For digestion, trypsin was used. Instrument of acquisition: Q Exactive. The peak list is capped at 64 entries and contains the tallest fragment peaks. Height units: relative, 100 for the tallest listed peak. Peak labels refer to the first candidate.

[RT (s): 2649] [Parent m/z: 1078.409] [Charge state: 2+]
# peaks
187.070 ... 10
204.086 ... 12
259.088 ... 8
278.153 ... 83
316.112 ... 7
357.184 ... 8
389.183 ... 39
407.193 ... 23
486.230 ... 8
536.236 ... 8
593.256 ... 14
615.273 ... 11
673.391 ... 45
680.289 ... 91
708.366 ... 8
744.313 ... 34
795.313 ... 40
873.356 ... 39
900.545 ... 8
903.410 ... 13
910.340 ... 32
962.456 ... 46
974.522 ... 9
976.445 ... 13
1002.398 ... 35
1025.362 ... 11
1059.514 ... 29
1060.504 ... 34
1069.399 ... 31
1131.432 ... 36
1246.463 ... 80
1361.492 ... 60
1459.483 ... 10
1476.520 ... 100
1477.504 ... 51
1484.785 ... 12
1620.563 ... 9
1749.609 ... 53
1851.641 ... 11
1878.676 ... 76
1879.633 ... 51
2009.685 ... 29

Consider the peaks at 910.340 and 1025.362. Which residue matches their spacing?
The match is aspartate (D): gap 115.022, residue mass 115.027.

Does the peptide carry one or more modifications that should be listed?
The answer is no.

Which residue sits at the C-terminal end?
Lysine, symbol K.

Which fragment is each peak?
278.15 (y2); 407.19 (y3); 536.24 (y4); 593.26 (y5); 680.29 (y6); 795.31 (y7); 910.34 (y8); 1025.36 (y9); 357.18 (b3); 486.23 (b4); 615.27 (b5); 744.31 (b6); 873.36 (b7); 1002.40 (b8); 1131.43 (b9); 1246.46 (b10); 1361.49 (b11); 1476.52 (b12); 1620.56 (b14); 1749.61 (b15); 1878.68 (b16); 2009.69 (b17); 389.18 (y3-H2O); 1459.48 (b12-NH3); 1069.40 (precursor-H2O²⁺); 187.07 (internal-GE); 316.11 (internal-GEE)

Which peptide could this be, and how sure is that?
1) RAEEEEEEEDDDSGEEMK | firm, 99%